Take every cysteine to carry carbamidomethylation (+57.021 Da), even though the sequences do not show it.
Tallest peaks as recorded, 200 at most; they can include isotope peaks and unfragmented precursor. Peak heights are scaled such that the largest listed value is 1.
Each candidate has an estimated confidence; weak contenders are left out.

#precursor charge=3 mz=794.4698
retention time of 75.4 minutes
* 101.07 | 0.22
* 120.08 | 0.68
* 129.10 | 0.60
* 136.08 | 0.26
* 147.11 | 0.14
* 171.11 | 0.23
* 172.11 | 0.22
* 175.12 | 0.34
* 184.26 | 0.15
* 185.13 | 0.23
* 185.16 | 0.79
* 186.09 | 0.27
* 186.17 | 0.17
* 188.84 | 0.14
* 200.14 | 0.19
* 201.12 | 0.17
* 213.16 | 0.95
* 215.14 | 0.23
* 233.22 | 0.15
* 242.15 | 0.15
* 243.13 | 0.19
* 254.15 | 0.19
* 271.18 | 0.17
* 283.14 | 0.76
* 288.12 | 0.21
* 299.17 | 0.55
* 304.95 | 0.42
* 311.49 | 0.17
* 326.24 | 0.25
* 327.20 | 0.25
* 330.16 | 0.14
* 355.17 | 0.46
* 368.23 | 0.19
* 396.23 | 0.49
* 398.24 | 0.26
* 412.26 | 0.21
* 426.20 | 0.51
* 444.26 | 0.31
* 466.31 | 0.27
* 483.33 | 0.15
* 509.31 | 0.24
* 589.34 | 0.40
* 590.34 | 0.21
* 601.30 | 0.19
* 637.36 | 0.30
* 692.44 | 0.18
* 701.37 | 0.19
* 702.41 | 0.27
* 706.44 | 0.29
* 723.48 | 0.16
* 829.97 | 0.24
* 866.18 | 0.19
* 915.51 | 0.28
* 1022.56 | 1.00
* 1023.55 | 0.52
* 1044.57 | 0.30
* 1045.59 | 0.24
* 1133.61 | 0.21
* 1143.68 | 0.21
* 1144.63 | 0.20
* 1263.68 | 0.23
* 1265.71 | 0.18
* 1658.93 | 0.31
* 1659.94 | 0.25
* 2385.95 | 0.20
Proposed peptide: VLLANLVPGQILQPFVDAAFKK (prob. 90%)
Mass error: -0.3 ppm; Backbone bonds with an ion: 6 of 21; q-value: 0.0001; From protein: MCE-family protein MCE1C (mce1C, A0A654ZVJ4); Position in protein: 306-327; Species: Mycobacterium tuberculosis; Observed mass: 2380.388 Da
Explained peaks: 101.07 imm. Q, 120.08 imm. F, 129.10 y1-H2O, 147.11 y1, 185.16 a2, 186.17 a2 iso1, 213.16 b2, 254.15 int(VPG), 283.14 int(PGQ), 299.17 int(LAN), 326.24 b3, 327.20 int(NLV), 396.23 int(PGQI), 398.24 int(ANLV), 509.31 int(PGQIL), 706.44 b7-NH3, 723.48 b7, 829.97 y15++, 1022.56 y9, 1133.61 y10-NH3, 1263.68 y11, 1658.93 y15, 1659.94 y15 iso1

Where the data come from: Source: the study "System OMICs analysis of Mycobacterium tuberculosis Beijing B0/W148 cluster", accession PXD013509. The sample analysed here came from Mycobacterium tuberculosis. Proteolytic enzyme: trypsin. For these measurements the instrument was Q Exactive.